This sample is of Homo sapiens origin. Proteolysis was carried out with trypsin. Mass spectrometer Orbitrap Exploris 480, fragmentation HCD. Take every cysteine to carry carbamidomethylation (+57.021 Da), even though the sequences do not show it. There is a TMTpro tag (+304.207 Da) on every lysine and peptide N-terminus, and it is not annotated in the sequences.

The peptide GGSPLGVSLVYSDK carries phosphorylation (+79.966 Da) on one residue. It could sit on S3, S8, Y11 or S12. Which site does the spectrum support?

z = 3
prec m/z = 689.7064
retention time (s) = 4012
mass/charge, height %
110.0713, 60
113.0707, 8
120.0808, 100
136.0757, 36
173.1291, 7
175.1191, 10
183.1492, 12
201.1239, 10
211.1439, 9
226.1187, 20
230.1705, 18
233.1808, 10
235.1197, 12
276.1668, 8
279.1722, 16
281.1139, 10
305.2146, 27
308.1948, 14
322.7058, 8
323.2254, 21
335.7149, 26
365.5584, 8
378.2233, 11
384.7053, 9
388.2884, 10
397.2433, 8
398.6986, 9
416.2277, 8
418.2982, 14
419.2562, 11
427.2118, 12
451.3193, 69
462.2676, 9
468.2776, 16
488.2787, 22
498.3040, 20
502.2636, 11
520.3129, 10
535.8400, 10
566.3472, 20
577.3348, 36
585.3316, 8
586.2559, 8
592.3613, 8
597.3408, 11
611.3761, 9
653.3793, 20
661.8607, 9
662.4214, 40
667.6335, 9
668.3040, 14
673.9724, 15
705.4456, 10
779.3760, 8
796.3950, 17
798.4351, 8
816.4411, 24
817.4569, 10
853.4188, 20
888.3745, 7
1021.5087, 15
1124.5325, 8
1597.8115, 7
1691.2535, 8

site: S3 | peptide: GGS(+79.97)PLGVSLVYSDK. Judged by b3+ at 586.2559, b5+ at 796.3950 and b6+ at 853.4188, the fit is to S3 and not to S8. Take b5+ at 796.3950, y4+ at 816.4411 and b6+ at 853.4188: this evidence fits S3 and not Y11. Agreement with y3+ at 653.3793, y4+ at 816.4411 and b6+ at 853.4188 is found for S3 but not for S12.

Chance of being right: 99%
Fragment ions: immonium Y = 136.0757; cleaved tag = 305.2146; b2+ = 419.2562; y1+ = 451.3193; b3-H3PO4+ = 488.2787; y2+ = 566.3472; b4-H3PO4+ = 585.3316; b3+ = 586.2559; y3+ = 653.3793; b5+ = 796.3950; y4-H2O+ = 798.4351; y4+ = 816.4411; b6+ = 853.4188; b8-H2O+ = 1021.5087